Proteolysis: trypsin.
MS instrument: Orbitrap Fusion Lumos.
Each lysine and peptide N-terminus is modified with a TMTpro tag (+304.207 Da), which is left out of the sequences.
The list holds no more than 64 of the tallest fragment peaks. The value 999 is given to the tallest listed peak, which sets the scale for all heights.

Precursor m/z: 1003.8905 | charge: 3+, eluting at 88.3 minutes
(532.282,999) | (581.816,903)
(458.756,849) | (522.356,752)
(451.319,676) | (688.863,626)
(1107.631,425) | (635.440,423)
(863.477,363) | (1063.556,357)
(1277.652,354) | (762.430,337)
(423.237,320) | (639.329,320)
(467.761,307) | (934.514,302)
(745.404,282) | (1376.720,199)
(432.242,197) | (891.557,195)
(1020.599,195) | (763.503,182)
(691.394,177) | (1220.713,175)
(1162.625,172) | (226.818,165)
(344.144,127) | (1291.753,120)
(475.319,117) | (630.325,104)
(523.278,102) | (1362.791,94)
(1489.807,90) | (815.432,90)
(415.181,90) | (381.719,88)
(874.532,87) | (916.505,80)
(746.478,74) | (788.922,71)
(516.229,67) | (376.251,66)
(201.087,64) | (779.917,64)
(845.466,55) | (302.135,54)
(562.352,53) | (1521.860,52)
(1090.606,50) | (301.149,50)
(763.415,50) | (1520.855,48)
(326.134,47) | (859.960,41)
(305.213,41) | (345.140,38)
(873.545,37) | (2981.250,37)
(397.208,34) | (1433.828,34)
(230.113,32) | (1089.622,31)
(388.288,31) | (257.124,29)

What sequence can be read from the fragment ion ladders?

The precursor sits at m/z 1003.8905 with charge 3+, so the neutral mass is 3008.650 Da.

y series, reading in from the C-terminus, initial value water plus a proton (19.018):
y1 451.319: +432.301 = K(+304.21)
y2 522.356: +71.037 = A
y3 635.440: +113.084 = L/I
y4 763.503: +128.063 = Q
y5 891.557: +128.054 = Q
y6 1020.599: +129.042 = E
y7 1107.631: +87.032 = S
y8 1220.713: +113.082 = L/I
y9 1291.753: +71.040 = A
y10 1362.791: +71.038 = A
y11 1433.828: +71.037 = A
y12 1520.855: +87.027 = S
Final y -> MH+: 1488.80 = an unassigned stretch

For the b series, read from the N-terminus and start from a proton (1.007):
b1 376.251: +375.244 = A with the terminal +304.21
b2 475.319: +99.068 = V
b3 562.352: +87.033 = S
b4 691.394: +129.042 = E
b5 762.430: +71.036 = A
b6 863.477: +101.047 = T
b7 934.514: +71.037 = A
b8 1063.556: +129.042 = E
b9 1162.625: +99.069 = V
b10 1277.652: +115.027 = D
b11 1376.720: +99.068 = V
b12 1489.807: +113.087 = L/I

The peptide that matches is AVSEATAEVDVISAAALSEQQLAK, with a calculated mass of 3008.653 Da. The masses do not tell L from I, so that choice is not read from the ladders.

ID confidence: firm, 99%
Matched peaks: y1+ at 451.32; y2+ at 522.36; y3+ at 635.44; y4+ at 763.50; y5+ at 891.56; y6+ at 1020.60; y7+ at 1107.63; y8+ at 1220.71; y9+ at 1291.75; y10+ at 1362.79; y11+ at 1433.83; y12+ at 1520.86; b1+ at 376.25; b2+ at 475.32; b3+ at 562.35; b4+ at 691.39; b5+ at 762.43; b6+ at 863.48; b7+ at 934.51; b8+ at 1063.56; b9+ at 1162.63; b10+ at 1277.65; b11+ at 1376.72; b12+ at 1489.81; y4-NH3+ at 746.48; y5-NH3+ at 874.53; y7-H2O+ at 1089.62; y7-NH3+ at 1090.61; b6-H2O+ at 845.47; b7-H2O+ at 916.51; internal EA at 201.09; internal SAA at 230.11; internal QQ at 257.12; internal SAAA at 301.15; internal EAT at 302.14; internal EVD-H2O at 326.13; internal EVD at 344.14; internal SEQ at 345.14; internal AEVD at 415.18; cleaved tag at 305.21; y12+ iso1 at 1521.86